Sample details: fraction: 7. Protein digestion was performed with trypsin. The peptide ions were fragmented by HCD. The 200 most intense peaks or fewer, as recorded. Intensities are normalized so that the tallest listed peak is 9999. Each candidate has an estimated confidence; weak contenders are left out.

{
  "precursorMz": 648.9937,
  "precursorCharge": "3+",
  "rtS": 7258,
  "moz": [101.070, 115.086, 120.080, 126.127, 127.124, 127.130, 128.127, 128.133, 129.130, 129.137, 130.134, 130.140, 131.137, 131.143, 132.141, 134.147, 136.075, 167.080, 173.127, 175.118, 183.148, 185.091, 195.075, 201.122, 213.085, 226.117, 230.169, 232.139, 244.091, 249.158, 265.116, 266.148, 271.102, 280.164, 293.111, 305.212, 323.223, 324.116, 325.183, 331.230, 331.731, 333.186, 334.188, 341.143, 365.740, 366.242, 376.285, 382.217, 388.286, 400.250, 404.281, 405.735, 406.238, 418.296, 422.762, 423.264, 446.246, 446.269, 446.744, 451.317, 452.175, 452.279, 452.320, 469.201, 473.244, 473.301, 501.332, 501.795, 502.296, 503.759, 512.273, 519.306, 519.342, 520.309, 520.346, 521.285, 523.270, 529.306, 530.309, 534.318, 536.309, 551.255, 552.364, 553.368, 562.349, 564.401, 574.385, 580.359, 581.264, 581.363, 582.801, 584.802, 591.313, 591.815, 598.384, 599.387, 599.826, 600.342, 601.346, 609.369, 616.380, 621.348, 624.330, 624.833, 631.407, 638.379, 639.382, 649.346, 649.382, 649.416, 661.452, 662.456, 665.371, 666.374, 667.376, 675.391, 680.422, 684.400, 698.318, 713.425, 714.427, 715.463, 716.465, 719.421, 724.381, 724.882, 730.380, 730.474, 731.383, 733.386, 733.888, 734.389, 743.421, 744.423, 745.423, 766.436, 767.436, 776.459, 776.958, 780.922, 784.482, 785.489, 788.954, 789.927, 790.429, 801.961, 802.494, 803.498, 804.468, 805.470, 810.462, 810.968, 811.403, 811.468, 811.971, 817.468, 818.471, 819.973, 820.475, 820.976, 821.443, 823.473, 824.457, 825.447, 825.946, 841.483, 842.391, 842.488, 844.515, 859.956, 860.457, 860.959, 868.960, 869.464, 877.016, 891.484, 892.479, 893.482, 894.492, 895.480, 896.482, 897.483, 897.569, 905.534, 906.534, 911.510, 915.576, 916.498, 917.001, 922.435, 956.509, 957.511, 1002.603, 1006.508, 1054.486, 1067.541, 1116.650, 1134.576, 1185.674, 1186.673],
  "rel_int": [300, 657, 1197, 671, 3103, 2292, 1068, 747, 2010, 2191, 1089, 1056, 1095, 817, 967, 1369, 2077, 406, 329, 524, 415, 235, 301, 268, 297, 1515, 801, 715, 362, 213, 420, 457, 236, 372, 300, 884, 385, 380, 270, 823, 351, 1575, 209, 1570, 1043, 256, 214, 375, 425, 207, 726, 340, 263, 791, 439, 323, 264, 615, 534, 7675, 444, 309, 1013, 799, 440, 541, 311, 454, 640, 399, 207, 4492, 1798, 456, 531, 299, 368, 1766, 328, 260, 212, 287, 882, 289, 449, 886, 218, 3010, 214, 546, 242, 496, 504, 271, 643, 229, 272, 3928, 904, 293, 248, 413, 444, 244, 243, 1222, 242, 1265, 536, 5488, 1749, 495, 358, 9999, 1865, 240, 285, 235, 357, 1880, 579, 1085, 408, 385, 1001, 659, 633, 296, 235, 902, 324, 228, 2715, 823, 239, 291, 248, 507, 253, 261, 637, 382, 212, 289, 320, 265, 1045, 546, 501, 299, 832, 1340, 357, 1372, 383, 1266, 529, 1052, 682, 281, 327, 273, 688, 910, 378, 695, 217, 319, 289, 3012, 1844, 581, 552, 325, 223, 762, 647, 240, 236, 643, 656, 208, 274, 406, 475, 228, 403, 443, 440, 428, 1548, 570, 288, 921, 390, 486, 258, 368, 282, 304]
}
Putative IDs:
- [TMTpro]-VDFPQDQLAT[Phospho]LTGR [good]
- [TMTpro]-VDFPQDQLT[Phospho]ALTGR [speculative]
Another sequence also explains some of the peaks.
Molecular formula: C76[13C]7H135N20[15N]2O29P; Theoretical neutral mass: 1943.9678 Da; Precursor mass error: -4.4 ppm; Intensity explained: 40%; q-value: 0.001
Annotation (first sequence): 101.070 imm. Q | 120.080 imm. F | 126.127 reporter | 127.124 reporter | 127.130 reporter | 128.127 reporter | 128.133 reporter | 129.130 reporter | 129.137 reporter | 130.134 reporter | 130.140 reporter | 131.137 reporter | 131.143 reporter | 132.141 reporter | 134.147 reporter | 175.118 y1 | 232.139 y2 | 305.212 intact tag | 333.186 y3 | 334.188 y3 isotope | 341.143 PQD internal | 376.285 a1 | 404.281 b1 | 446.269 y4 | 469.201 PQDQ internal | 519.306 b2 | 520.309 b2 isotope | 529.306 y5-98 | 530.309 y5-98 isotope | 591.313 y11-98(2+) | 591.815 y11-98(2+) isotope | 600.342 y6-98 | 601.346 y6-98 isotope | 638.379 a3 | 639.382 a3 isotope | 666.374 b3 | 667.376 b3 isotope | 698.318 y6 | 713.425 y7-98 | 714.427 y7-98 isotope | 811.403 y7 | 841.483 y8-98 | 842.488 y8-98 isotope | 891.484 b5 | 922.435 y8-17 | 956.509 y9-98 | 957.511 y9-98 isotope | 1006.508 b6 | 1054.486 y9 | 1134.576 b7